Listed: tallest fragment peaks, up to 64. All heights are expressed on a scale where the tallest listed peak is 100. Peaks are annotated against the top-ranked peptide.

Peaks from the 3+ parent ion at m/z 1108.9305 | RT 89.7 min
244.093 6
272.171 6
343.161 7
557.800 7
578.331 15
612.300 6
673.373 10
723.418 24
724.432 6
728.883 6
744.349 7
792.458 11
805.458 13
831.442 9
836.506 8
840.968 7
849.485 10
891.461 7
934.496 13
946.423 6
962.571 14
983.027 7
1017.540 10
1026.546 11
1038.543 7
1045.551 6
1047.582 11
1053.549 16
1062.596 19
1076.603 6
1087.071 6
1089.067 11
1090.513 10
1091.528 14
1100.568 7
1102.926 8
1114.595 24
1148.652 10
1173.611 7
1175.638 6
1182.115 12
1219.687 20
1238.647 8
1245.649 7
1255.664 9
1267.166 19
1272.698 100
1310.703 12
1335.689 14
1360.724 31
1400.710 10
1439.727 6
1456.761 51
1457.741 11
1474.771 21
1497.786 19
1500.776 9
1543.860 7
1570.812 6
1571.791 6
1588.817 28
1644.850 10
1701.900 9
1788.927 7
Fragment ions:
723.418 y7
836.506 y8 +I
1062.596 y10 +PE
1360.724 y13 +SPN
1497.786 y14 +H
1644.850 y15 +F
891.461 y16^2 +H
1053.549 y19^2 +PNL
1089.067 y20^2 +A
1182.115 y21^2 +W
1238.647 y22^2 +L
1267.166 y23^2 +G
1335.689 y24^2 +H
1456.761 y26^2 +LE
792.458 b7
849.485 b8 +G
962.571 b9 +L
1148.652 b10 +W
1219.687 b11 +A
1543.860 b14 +PNL
840.968 b15^2 +H
983.027 b17^2 +FH
1026.546 b18^2 +S
1017.540 b18-H2O^2
1102.926 p-H2O^3
Best match: VLLSLEHGLWAPNLHFHSPNPEIPALLD(-18.01)GR
Posterior probability: 80%
Precursor neutral mass: 3323.770 Da

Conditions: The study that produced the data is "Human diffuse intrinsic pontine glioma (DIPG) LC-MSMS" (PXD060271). The sample was taken from Homo sapiens. Recorded for this sample: material: cells; extract: anti-Flag immunoprecipitation. Digestion of the proteins employed trypsin. These are HCD spectra acquired on Q Exactive HF.